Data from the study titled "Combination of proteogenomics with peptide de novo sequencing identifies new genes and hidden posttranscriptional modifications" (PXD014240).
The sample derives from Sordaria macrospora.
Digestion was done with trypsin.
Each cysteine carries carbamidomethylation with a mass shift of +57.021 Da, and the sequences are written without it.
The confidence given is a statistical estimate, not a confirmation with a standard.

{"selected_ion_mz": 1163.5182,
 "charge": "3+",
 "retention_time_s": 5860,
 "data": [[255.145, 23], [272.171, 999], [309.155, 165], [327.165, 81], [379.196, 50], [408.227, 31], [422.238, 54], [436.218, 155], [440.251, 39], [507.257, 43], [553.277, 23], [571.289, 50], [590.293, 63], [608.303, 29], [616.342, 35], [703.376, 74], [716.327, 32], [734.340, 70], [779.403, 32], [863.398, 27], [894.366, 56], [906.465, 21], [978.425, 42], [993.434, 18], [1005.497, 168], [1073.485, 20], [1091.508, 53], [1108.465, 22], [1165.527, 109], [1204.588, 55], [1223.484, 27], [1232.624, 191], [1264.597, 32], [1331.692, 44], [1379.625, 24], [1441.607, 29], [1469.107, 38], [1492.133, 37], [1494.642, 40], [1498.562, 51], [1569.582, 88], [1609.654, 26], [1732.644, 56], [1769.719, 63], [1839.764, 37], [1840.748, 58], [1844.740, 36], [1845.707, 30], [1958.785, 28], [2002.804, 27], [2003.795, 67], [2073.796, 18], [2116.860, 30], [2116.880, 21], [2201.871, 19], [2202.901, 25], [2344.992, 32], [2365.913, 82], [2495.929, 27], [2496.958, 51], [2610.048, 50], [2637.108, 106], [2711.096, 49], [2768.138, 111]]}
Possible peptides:
1. [Gln->pyro-Glu]-QVAPGATLMYEDILYACDDDVCPEYTKDPR | very strong
Mods: cyclisation to pyroglutamate on the N-terminus | Formula: C151H226N36O53S3 | Calculated mass: 3487.5258 Da | Error: +2.0 ppm | Share of listed intensity explained: 58% | Precursor neutral mass: 3487.533 Da | Residues whose order the peaks leave open: Q1-P4, Y10-E11, D12-I13, C17-D18, P23-E24, T26-D28, P29-R30
Identified fragments:
255.145: y2-NH3
272.171: y2
327.165: int(PGAT)
379.196: b4
436.218: b5
440.251: int(PGATL)
507.257: b6
571.289: int(PGATLM)
590.293: b7-H2O
608.303: b7
616.342: y5
703.376: b8-H2O
779.403: y6
1005.497: y8
1165.527: y9
1264.597: y10
1379.625: y11
1494.642: y12
1769.719: y14
1840.748: y15
2003.795: y16
2116.880: y17
2344.992: y19
2637.108: y21
2768.138: y22